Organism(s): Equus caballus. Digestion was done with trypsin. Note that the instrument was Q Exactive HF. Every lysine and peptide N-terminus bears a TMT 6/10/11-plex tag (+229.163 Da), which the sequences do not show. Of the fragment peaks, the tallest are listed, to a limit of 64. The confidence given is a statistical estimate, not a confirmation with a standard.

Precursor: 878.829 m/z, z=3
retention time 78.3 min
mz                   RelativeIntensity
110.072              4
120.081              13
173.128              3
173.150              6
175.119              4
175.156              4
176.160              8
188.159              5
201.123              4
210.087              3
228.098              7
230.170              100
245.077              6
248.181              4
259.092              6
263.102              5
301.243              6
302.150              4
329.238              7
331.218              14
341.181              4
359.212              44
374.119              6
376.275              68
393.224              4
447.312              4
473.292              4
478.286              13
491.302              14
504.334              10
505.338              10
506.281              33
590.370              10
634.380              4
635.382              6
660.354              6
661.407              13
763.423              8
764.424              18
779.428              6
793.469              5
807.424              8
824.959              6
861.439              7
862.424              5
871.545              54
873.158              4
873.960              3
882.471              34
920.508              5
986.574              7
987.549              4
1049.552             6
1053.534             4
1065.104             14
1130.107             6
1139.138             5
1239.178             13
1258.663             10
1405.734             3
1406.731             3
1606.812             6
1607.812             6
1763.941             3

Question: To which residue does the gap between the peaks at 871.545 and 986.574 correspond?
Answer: The step is 115.029; aspartate (D) has residue mass 115.027 and matches it.

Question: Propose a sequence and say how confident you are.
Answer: EFPGFLENQKDPLAVDK - 0.99

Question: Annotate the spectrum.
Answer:
120.081 → imm. F
230.170 → tag ion
302.150 → internal FPG
331.218 → a1
359.212 → b1
376.275 → y1
473.292 → y2-H2O
478.286 → a2
491.302 → y2
506.281 → b2
590.370 → y3
660.354 → b4
661.407 → y4
779.428 → a5
793.469 → y10++
807.424 → b5
824.959 → b10++
871.545 → y6
873.158 → precursor-NH3+++
873.960 → b11-NH3++
882.471 → b11++
920.508 → b6
986.574 → y7
987.549 → b13++
1049.552 → b7
1065.104 → y15++
1130.107 → b16++
1763.941 → b11

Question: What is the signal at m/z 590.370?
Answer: For m/z 590.370, the assignment is y3: the last 3 residues (VDK), charge 1+.